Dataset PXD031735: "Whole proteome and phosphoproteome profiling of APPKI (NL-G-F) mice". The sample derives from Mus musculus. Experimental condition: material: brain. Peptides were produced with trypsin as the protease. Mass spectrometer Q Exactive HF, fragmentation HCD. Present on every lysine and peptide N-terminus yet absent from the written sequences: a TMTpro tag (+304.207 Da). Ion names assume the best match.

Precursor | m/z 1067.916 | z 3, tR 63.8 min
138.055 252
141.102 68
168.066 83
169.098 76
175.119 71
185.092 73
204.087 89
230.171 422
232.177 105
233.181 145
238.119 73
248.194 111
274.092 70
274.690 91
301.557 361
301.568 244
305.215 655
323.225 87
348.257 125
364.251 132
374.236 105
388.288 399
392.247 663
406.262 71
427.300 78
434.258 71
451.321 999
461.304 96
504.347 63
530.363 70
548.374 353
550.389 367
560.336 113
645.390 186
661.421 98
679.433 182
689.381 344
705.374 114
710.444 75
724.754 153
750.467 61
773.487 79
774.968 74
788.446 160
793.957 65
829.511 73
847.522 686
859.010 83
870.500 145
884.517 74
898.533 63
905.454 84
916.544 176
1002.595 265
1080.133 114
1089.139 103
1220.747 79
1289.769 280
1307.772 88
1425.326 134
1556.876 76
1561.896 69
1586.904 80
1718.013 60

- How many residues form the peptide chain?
  A total of 18 residues.

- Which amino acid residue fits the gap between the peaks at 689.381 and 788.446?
  The difference is 99.065, which corresponds to valine (V), residue mass 99.068.

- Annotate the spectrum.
  451.321 y1, 847.522 y5, 392.247 b1, 305.215 cleaved tag, 550.389 y2, 689.381 b4, 1289.769 b7-H3PO4, 645.390 b7-H3PO4(2+), 679.433 y3, 916.544 y6-H3PO4, 788.446 b5, 364.251 a1, 560.336 b3, 661.421 y3-H2O, 461.304 a2, 859.010 y11-H3PO4(2+), 1586.904 b10-H3PO4, 1220.747 b6, 169.098 int PA, 710.444 y8-H3PO4(2+), 774.968 y9-H3PO4(2+), 829.511 y5-H2O, 141.102 int PA-CO, 793.957 b10-H3PO4(2+), 504.347 int AK, 750.467 y4

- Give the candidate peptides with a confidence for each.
    SPAEVKS(ph)PAEAKS(ph)PAEVK (near certain, 99%)

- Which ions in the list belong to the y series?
  y1, y2, y3, y4 and y5.

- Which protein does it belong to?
  Neurofilament heavy polypeptide (Nefh, P19246), residues 697 to 714.

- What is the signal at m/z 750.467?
  Ion y4 is the peak at m/z 750.467: the last 4 residues (AEVK), charge 1+.

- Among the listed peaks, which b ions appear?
  b1, b3, b4, b5 and b6.